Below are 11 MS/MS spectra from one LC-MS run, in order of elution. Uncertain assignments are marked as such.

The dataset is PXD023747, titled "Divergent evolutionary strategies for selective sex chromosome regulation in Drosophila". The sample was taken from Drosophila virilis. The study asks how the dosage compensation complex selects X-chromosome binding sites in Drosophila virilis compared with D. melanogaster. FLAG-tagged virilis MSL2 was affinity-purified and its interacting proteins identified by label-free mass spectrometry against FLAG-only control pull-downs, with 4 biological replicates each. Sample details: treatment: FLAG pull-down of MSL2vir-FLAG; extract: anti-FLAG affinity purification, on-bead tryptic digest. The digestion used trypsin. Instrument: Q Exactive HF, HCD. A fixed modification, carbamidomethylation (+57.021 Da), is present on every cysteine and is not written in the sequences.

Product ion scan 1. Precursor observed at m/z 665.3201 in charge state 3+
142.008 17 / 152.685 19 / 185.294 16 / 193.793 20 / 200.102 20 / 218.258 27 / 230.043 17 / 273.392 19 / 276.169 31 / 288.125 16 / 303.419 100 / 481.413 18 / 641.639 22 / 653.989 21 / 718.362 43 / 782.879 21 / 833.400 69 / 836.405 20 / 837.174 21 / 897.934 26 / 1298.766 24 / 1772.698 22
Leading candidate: AGAETESAKGQQSEKSETR
Conf.: probable, 90%
Ions assigned: b(3)+ (200.102), y(2)+ (276.169), y(18)+++ (641.639), y(13)++ (718.362), y(14)++ (782.879), y(15)++ (833.400), y(7)+ (836.405), y(16)++ (897.934)

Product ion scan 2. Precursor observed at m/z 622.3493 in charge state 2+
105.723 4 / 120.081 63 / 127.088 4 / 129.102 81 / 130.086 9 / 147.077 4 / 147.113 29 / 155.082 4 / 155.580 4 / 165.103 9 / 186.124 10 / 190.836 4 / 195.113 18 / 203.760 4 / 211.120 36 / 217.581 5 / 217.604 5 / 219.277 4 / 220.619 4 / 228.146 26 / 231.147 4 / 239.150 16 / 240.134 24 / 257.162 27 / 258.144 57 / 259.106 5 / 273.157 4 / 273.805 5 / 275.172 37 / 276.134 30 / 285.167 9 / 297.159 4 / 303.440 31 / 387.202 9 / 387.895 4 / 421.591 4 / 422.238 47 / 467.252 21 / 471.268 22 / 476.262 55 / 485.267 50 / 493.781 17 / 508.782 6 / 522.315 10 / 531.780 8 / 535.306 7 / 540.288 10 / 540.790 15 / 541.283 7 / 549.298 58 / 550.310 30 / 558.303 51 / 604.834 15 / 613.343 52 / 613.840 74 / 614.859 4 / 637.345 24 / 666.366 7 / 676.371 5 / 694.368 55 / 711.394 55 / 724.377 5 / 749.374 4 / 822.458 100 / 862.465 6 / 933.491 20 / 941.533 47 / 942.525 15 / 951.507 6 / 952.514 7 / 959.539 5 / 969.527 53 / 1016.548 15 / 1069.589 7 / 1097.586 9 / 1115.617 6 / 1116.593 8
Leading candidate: ARGPPASGKFQK
Conf.: confident, 99%
Ions assigned: immonium F (120.081), internal GP-CO (127.088), y(1)-H2O+ (129.102), y(1)-NH3+ (130.086), y(1)+ (147.113), internal GP (155.082), internal GK (186.124), internal PP (195.113), b(2)-NH3+ (211.120), b(2)+ (228.146), y(2)-H2O+ (257.162), y(2)-NH3+ (258.144), internal SGK (273.157), y(2)+ (275.172), internal FQ (276.134), b(3)+ (285.167), y(3)+ (422.238), y(9)-H2O++ (471.268), b(10)-H2O++ (476.262), b(10)++ (485.267), y(10)++ (508.782), a(6)+ (522.315), b(11)-H2O++ (540.288), b(11)-NH3++ (540.790), b(11)++ (549.298), b(6)+ (550.310), p-H2O++ (613.343), p-NH3++ (613.840), b(7)+ (637.345), a(8)+ (666.366), y(6)-H2O+ (676.371), b(8)+ (694.368), b(9)+ (822.458), y(8)+ (862.465), y(9)-H2O+ (941.533), b(10)-H2O+ (951.507), b(10)-NH3+ (952.514), y(9)+ (959.539), b(10)+ (969.527), y(10)+ (1016.548), a(11)+ (1069.589), b(11)+ (1097.586)

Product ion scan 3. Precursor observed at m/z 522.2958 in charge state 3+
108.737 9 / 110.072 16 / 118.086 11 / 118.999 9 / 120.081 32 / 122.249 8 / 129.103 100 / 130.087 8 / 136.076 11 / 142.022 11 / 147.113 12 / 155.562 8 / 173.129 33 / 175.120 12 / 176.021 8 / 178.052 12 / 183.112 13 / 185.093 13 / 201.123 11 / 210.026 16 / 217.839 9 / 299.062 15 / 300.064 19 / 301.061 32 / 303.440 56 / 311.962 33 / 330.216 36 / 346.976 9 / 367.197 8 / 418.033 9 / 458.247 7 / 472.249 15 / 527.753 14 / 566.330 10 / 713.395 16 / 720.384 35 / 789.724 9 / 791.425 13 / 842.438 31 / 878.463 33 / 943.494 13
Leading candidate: KKPSFVSAGTNTVTK
Conf.: probable, 90%
Ions assigned: immonium F (120.081), b(2)++ (129.103), y(1)-NH3+ (130.087), y(1)+ (147.113), y(7)+ (720.384), y(8)+ (791.425), y(9)+ (878.463)

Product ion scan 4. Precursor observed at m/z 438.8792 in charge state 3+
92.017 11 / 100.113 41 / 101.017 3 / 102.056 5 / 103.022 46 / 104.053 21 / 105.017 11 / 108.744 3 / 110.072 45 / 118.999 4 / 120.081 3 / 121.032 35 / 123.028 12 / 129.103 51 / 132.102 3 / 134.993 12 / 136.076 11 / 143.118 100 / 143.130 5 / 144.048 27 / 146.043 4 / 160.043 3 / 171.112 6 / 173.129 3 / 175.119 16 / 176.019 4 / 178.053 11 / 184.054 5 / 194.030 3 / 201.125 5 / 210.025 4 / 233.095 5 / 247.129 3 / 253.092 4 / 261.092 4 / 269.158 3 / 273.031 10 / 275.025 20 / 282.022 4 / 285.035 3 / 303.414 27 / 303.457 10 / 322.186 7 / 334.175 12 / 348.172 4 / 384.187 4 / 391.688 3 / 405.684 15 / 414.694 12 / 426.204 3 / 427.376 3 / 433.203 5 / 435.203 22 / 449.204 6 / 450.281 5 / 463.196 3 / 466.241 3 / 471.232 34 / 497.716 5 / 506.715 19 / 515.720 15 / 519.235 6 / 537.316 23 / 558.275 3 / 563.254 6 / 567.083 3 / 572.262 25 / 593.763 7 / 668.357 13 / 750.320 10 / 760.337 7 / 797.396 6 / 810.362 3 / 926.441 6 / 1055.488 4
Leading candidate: KMEEEM[Oxidation]AKFR
Conf.: probable, 90%
Ions assigned: immonium E (102.056), immonium M (104.053), immonium F (120.081), y(1)+ (175.119), y(2)+ (322.186), p-NH3+++ (433.203), y(3)+ (450.281), y(8)-H2O++ (519.235), y(9)++ (593.763), y(5)+ (668.357), y(6)+ (797.396), y(7)+ (926.441), y(8)+ (1055.488)

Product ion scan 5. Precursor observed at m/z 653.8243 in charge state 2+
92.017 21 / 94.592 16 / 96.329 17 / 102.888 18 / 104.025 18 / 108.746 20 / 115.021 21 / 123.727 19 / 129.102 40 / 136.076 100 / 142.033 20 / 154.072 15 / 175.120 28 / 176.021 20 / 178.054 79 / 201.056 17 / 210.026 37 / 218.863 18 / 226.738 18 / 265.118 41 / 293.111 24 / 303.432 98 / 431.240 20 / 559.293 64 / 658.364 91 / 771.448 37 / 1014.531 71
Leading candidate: YEDQLVQQQR
Conf.: confident, 99%
Ions assigned: immonium Y (136.076), y(1)+ (175.120), a(2)+ (265.118), b(2)+ (293.111), y(3)+ (431.240), y(4)+ (559.293), y(5)+ (658.364), y(6)+ (771.448), y(8)+ (1014.531)

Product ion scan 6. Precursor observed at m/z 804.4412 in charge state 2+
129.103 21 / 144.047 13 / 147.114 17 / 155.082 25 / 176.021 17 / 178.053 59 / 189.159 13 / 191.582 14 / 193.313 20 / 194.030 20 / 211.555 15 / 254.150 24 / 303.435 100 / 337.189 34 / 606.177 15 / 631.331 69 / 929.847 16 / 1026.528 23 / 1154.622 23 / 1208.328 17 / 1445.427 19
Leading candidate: PGVTVKDIDQHAVTK
Conf.: probable, 90%
Ions assigned: y(1)-H2O+ (129.103), y(1)+ (147.114), b(2)+ (155.082), b(3)+ (254.150), b(4)-H2O+ (337.189), b(12)++ (631.331), y(9)+ (1026.528), y(10)+ (1154.622)

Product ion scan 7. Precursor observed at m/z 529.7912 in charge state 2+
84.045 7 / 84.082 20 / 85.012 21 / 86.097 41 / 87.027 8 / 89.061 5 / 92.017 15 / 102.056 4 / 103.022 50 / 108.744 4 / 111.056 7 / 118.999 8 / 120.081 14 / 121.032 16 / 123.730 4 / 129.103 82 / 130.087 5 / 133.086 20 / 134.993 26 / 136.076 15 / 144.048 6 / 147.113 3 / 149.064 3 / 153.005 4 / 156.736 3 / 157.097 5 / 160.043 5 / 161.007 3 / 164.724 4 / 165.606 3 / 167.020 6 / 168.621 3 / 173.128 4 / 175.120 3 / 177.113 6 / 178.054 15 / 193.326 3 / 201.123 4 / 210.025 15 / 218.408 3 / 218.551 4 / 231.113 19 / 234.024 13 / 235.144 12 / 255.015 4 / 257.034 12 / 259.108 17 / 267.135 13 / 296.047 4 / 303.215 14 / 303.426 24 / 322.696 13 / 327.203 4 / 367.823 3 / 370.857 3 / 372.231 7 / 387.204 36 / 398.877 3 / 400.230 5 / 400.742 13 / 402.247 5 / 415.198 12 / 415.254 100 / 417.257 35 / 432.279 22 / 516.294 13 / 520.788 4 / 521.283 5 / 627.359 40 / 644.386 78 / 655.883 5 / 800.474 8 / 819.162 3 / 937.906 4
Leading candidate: [Gln->pyro-Glu]-QFGVNLNRK
Conf.: confident, 99%
Ions assigned: a(1)+ (84.045), immonium K-NH3 (84.082), immonium L/I (86.097), immonium F (120.081), y(1)-H2O+ (129.103), y(1)-NH3+ (130.087), y(1)+ (147.113), a(2)+ (231.113), b(2)+ (259.108), y(2)+ (303.215), y(5)++ (322.696), internal VNL (327.203), y(6)++ (372.231), a(4)+ (387.204), y(3)-NH3+ (400.230), y(7)++ (400.742), b(4)+ (415.198), y(3)+ (417.257), p-H2O++ (520.788), p-NH3++ (521.283), y(5)-NH3+ (627.359), y(5)+ (644.386), y(7)+ (800.474)

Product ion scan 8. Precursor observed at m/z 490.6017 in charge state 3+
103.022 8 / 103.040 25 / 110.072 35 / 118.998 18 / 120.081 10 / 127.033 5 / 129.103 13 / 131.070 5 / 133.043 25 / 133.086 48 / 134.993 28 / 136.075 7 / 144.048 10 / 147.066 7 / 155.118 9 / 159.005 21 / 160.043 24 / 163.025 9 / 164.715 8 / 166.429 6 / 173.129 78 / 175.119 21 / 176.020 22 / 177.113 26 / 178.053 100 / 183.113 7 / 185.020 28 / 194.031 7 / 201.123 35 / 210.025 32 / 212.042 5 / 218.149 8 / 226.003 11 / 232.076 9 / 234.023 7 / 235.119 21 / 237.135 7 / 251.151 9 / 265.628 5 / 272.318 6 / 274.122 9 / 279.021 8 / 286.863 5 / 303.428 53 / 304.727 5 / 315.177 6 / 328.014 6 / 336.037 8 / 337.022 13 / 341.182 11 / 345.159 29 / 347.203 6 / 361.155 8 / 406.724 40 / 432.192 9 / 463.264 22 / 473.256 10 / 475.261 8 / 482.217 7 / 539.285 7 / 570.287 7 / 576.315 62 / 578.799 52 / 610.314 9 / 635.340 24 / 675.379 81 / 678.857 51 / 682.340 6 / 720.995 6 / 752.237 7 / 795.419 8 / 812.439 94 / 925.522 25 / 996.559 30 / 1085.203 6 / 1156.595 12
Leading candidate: LSLCALHVTQTAR
Conf.: confident, 99%
Ions assigned: immonium H (110.072), immonium C(cam) (133.043), a(2)+ (173.129), y(1)+ (175.119), b(2)-H2O+ (183.113), b(2)+ (201.123), internal CA (232.076), internal HV (237.135), internal LH (251.151), internal LC (274.122), internal LCA (345.159), y(3)+ (347.203), internal SLC (361.155), y(7)++ (406.724), internal SLCA (432.192), y(8)++ (463.264), y(4)+ (475.261), internal CALH (482.217), y(10)-NH3++ (570.287), y(5)+ (576.315), y(10)++ (578.799), y(11)++ (635.340), y(6)+ (675.379), y(12)++ (678.857), b(7)+ (795.419), y(7)+ (812.439), y(8)+ (925.522), y(9)+ (996.559), y(10)+ (1156.595)

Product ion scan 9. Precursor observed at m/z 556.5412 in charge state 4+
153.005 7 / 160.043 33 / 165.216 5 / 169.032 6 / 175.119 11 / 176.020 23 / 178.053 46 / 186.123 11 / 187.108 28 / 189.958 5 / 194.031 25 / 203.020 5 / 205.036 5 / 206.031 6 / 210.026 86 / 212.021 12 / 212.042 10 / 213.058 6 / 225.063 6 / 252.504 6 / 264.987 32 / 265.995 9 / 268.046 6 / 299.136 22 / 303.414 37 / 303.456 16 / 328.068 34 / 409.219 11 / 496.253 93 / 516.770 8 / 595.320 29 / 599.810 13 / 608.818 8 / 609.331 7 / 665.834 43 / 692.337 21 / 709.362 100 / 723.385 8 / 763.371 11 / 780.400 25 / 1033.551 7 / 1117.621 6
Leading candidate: DVKKPFSTEPSNLANVSSFR
Conf.: probable, 90%
Ions assigned: y(1)+ (175.119), a(2)+ (187.108), internal PSN (299.136), y(3)+ (409.219), y(4)+ (496.253), b(9)++ (516.770), y(5)+ (595.320), b(11)-H2O++ (599.810), b(11)++ (608.818), b(12)++ (665.834), y(6)-NH3+ (692.337), y(6)+ (709.362), y(7)-NH3+ (763.371), y(7)+ (780.400)

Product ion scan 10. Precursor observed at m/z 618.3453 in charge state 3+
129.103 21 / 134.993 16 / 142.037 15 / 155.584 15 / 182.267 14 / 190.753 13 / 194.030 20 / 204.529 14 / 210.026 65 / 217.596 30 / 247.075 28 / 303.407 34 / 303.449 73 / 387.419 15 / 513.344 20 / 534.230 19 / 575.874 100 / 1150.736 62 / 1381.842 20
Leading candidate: MDVDELPLLEGKPIKR
Conf.: possible, 60%
Ions assigned: b(2)+ (247.075), y(4)+ (513.344), y(10)++ (575.874), y(10)+ (1150.736)

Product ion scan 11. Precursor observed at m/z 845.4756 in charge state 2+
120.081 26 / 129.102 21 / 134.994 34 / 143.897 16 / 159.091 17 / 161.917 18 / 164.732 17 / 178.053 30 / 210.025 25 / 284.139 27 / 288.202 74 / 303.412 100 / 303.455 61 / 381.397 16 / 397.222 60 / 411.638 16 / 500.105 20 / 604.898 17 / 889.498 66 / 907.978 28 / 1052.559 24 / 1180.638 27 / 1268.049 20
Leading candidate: IPWIQYPIIYDIR
Conf.: probable, 90%
Ions assigned: immonium W (159.091), y(2)+ (288.202), b(3)+ (397.222), y(7)+ (889.498), y(8)+ (1052.559), y(9)+ (1180.638)